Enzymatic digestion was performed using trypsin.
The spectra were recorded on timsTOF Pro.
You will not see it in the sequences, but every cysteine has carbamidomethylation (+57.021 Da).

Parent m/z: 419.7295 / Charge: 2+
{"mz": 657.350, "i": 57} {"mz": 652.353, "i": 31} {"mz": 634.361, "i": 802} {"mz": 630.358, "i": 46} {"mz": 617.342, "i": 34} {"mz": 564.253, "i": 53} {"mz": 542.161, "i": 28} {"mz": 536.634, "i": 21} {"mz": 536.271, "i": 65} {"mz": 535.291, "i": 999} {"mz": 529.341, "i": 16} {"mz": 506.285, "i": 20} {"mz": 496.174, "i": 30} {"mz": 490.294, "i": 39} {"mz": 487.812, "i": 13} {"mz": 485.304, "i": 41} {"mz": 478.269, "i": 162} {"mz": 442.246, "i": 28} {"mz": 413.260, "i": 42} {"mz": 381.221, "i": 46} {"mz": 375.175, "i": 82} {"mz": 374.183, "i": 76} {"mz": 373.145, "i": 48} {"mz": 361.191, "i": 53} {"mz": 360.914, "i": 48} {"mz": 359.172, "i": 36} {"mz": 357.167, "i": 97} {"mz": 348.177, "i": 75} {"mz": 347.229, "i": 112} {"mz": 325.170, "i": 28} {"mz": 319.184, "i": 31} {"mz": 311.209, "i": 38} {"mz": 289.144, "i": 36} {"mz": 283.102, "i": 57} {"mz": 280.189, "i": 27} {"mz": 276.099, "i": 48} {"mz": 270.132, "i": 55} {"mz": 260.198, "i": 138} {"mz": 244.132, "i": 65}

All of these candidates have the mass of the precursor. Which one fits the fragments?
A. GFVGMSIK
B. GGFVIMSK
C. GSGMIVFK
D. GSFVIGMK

Answer: A (GFVGMSIK).

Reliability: 99%
Fragment annotation:
y2 260.20
y3 347.23
b4 361.19
y4 478.27
y5 535.29
y6 634.36